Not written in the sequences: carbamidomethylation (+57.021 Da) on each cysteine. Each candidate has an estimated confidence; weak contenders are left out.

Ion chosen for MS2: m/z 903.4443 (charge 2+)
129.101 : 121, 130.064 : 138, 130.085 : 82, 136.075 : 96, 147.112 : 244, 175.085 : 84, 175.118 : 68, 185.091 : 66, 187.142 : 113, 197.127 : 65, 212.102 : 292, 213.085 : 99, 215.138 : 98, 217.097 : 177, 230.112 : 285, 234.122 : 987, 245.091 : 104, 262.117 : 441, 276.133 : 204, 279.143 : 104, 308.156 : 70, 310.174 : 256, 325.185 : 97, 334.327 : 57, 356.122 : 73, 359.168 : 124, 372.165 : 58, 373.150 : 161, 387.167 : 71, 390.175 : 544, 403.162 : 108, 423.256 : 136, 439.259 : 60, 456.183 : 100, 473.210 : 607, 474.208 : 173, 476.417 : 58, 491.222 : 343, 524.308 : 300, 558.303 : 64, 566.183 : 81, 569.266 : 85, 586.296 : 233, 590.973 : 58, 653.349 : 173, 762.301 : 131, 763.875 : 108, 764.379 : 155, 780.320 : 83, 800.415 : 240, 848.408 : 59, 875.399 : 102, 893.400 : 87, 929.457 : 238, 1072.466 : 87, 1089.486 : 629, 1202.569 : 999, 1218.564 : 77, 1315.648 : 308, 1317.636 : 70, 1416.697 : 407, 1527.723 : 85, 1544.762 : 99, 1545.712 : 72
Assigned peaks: 147.112 (y1), 310.174 (y2), 423.256 (y3), 524.308 (y4), 653.349 (y5), 800.415 (y6), 929.457 (y7), 1089.486 (y8), 1202.569 (y9), 1315.648 (y10), 1416.697 (y11), 1544.762 (y12), 262.117 (b2), 390.175 (b3), 491.222 (b4), 129.101 (y1-H2O), 130.085 (y1-NH3), 1072.466 (y8-NH3), 1527.723 (y12-NH3), 763.875 (y12-H2O++), 245.091 (b2-NH3), 372.165 (b3-H2O), 373.150 (b3-NH3), 473.210 (b4-H2O), 586.296 (b5-H2O), 234.122 (a2), 187.142 (int(TI-CO)), 197.127 (int(TI-H2O)), 212.102 (int(QT-H2O)), 215.138 (int(TI)), 230.112 (int(QT)), 276.133 (int(FQ)), 403.162 (int(LCE)), 566.183 (int(CEFE)), 136.075 (imm. Y), 474.208 (b4-H2O iso1), 764.379 (y12-H2O++ iso1)
Best hit: NFQTILCEFETLYK
Match confidence: high
Mass error: +1.9 ppm
Matched intensity: 81%
Cleavages seen: 12 of 13
Protein match: Aspartate beta-hydroxylase domain-containing protein 2 (ASPHD2, Q6ICH7)
Protein's organism: Homo sapiens
Observed mass: 1804.874 Da
Residues the ladder does not order: N1-F2

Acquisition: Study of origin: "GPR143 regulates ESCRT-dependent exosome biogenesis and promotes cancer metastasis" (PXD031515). This one is from Homo sapiens. Instrument | Q Exactive.